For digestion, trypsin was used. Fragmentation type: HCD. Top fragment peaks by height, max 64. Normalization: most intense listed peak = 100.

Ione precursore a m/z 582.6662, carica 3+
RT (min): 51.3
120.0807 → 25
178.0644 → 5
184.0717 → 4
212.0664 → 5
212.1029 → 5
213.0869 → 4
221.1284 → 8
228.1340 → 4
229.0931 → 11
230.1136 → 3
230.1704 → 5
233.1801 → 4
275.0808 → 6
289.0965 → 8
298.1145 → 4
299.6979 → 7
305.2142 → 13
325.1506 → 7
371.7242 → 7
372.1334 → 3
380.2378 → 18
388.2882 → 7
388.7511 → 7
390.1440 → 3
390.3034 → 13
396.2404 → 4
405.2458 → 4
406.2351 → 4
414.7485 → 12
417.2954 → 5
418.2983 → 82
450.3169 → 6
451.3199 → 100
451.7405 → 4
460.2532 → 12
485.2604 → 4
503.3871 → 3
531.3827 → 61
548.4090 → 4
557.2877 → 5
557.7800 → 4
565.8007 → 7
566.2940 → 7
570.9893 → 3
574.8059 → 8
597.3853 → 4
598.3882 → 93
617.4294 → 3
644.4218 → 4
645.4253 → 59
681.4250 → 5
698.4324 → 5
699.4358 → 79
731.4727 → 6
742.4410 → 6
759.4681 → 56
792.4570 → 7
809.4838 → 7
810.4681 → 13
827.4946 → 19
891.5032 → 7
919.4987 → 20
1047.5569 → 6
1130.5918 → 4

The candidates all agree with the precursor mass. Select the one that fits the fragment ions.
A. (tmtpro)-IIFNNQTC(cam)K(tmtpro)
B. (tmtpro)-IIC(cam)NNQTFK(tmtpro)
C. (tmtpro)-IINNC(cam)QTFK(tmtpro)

(tmtpro)-IINNC(cam)QTFK(tmtpro), choice C.

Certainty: almost certain
Identified fragments:
451.3199  y1
598.3882  y2
299.6979  y2 2+
699.4358  y3
827.4946  y4
418.2983  b1
531.3827  b2
645.4253  b3
759.4681  b4
919.4987  b5
1047.5569  b6
681.4250  y3-H2O
809.4838  y4-H2O
810.4681  y4-NH3
405.2458  y4-H2O 2+
485.2604  y5-H2O 2+
742.4410  b4-NH3
1130.5918  b7-H2O
390.3034  a1
503.3871  a2
617.4294  a3
731.4727  a4
891.5032  a5
212.1029  internal QT-H2O
228.1340  internal IN
229.0931  internal NN
230.1136  internal QT
275.0808  internal NC(cam)
289.0965  internal C(cam)Q
372.1334  internal C(cam)QT-H2O
390.1440  internal C(cam)QT
120.0807  immonium F
305.2142  tag ion